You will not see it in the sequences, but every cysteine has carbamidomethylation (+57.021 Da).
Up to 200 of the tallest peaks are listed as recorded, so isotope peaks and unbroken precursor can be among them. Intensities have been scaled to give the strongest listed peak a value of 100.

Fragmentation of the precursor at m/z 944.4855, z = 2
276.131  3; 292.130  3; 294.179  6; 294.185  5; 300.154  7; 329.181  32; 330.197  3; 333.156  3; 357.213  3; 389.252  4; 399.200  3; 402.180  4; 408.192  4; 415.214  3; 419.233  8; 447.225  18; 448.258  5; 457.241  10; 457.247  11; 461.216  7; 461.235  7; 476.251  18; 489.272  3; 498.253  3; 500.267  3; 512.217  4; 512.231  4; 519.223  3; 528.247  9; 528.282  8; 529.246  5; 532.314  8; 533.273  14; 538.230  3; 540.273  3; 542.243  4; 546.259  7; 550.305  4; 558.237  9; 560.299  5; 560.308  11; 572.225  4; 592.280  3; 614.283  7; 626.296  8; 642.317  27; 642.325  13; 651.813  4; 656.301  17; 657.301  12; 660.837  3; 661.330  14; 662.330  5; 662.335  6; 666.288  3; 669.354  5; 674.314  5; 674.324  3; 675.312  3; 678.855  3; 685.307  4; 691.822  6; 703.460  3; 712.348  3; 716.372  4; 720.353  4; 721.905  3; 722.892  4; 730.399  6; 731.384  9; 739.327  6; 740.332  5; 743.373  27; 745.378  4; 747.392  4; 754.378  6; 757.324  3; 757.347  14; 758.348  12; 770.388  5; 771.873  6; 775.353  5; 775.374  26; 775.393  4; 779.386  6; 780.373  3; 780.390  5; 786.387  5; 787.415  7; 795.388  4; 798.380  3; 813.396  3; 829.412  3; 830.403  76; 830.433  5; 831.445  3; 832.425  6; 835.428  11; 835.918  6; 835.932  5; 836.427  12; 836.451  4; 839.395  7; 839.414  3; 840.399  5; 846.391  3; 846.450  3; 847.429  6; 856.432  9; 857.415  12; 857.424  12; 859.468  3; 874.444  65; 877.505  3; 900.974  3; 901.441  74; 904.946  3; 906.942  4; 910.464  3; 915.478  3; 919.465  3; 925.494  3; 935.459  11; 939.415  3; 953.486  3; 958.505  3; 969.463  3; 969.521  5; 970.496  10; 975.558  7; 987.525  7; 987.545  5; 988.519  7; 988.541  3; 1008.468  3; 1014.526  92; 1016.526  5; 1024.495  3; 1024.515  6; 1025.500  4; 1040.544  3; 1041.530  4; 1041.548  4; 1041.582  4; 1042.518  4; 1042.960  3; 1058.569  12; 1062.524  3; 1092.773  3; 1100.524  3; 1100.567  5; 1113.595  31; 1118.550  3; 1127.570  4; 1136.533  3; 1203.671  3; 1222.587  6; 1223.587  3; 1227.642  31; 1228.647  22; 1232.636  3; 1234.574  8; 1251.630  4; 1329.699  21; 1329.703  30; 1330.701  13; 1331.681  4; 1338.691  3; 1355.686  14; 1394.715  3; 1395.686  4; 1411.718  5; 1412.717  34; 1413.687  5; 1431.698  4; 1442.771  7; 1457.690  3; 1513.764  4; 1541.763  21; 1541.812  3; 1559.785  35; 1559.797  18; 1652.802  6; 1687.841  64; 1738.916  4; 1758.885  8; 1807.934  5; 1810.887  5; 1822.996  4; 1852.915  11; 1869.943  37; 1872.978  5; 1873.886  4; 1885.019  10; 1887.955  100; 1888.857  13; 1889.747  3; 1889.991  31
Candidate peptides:
* SLQFGQNVLASTNAYFK	high
Chemical formula: C86H130N22O26
Theoretical neutral mass: 1886.9527 Da
Precursor error: +2.0 ppm
Share of listed intensity explained: 51%
Precursor neutral mass: 1886.956 Da
Residues whose order the peaks leave open: F16-K17
Marked peaks: y2 at 294.179, y3 at 457.247, y4 at 528.282, y5 at 642.325, y6 at 743.373, y7 at 830.403, y8 at 901.441, y9 at 1014.526, y10 at 1113.595, y11 at 1227.642, y12 at 1355.686, y13 at 1412.717, y14 at 1559.785, y15 at 1687.841, y16++ at 900.974, b3 at 329.181, b4 at 476.251, b5 at 533.273, b6 at 661.330, b7 at 775.374, b8 at 874.444, b9 at 987.525, b10 at 1058.569, y12-H2O++ at 669.354, y13-H2O at 1394.715, y13-NH3 at 1395.686, y14-H2O at 1541.763, y15-H2O++ at 835.428, y15-NH3++ at 835.918, b8-H2O at 856.432, b8-NH3 at 857.415, b9-H2O at 969.521, b9-NH3 at 970.496, b10-H2O at 1040.544, b10-NH3 at 1041.530, a4 at 448.258, a8 at 846.450, p at 1887.955, internal-QFG at 333.156, internal-GQNV at 399.200, internal-QFGQ at 461.216, b6 isotope at 662.330, b6 isotope at 662.335, y15-H2O++ isotope at 835.932, b10-H2O isotope at 1041.548, y11 isotope at 1228.647

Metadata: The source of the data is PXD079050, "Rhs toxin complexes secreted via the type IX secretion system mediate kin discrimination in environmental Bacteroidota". organism=Chryseobacterium nematophagum. Proteolysis was carried out with trypsin. For these measurements the instrument was timsTOF HT.